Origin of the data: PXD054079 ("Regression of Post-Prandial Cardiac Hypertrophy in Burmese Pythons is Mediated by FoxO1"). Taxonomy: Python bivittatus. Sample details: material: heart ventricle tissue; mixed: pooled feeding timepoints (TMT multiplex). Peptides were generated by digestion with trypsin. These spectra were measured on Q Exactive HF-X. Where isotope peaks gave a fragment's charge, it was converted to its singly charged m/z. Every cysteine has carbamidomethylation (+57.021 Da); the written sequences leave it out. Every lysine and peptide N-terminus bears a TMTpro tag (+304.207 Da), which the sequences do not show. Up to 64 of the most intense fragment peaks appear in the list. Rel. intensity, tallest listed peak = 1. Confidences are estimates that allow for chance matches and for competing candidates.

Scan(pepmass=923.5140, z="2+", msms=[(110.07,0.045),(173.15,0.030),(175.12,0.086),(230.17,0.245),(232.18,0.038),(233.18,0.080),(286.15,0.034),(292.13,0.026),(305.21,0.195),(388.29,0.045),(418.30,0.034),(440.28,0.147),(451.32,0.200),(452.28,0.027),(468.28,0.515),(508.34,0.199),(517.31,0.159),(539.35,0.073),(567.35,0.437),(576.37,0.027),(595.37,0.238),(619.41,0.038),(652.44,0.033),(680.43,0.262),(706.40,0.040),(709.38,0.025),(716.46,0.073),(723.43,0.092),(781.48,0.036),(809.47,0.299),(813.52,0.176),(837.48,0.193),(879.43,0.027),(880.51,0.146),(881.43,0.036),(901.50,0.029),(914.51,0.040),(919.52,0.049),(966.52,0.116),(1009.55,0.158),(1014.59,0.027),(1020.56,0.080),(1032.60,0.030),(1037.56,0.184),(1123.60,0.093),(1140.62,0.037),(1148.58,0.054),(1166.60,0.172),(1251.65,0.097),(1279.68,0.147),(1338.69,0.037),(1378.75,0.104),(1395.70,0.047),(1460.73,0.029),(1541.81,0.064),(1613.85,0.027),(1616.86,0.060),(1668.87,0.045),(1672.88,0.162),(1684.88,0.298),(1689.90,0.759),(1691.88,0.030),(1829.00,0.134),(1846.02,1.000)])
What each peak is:
451.32	y1 +K
508.34	y2 +G
595.37	y3 +S
723.43	y4 +Q
837.48	y5 +N
966.52	y6 +E
1037.56	y7 +A
1166.60	y8 +E
1279.68	y9 +I
1378.75	y10 +V
468.28	b1 +Y
567.35	b2 +V
680.43	b3 +I
809.47	b4 +E
880.51	b5 +A
1009.55	b6 +E
1123.60	b7 +N
1251.65	b8 +Q
1338.69	b9 +S
1395.70	b10 +G
706.40	y4-NH3
1148.58	y8-H2O
440.28	a1
539.35	a2
652.44	a3
781.48	a4
914.51	prec-H2O^2+
1846.02	prec
305.21	whole tag
Best match: YVIEAENQSGK - very strong
Elemental formula: C69[13C]14H134N16[15N]4O26; Intensity explained: 63%; Cleavages seen: 10 of 10; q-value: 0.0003; Taxon: Python bivittatus; Observed mass: 1845.013 Da